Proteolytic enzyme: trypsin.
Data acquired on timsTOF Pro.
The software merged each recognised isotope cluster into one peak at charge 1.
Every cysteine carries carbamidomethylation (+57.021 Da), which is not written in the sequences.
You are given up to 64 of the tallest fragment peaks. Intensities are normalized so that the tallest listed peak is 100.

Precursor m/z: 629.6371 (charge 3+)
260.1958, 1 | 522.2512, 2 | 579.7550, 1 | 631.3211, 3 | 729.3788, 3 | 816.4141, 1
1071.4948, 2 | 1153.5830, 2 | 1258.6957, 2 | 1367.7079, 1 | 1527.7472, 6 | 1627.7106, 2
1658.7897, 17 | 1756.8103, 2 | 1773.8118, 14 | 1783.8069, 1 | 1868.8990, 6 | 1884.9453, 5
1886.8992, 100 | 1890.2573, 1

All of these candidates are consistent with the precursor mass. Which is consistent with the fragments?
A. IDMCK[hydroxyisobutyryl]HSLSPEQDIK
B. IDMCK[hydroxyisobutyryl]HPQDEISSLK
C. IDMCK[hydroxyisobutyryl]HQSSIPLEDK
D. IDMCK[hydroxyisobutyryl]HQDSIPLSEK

(A)
b and y ions matched: 10 for A, 7 for B, 5 for C and 5 for D.

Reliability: fairly confident, 90%
Ions assigned: 260.1958 -> y2, 729.3788 -> y6, 816.4141 -> y7, 1071.4948 -> b8, 1153.5830 -> y10, 1367.7079 -> y11, 1527.7472 -> y12, 1627.7106 -> b13, 1658.7897 -> y13, 1773.8118 -> y14, 1886.8992 -> precursor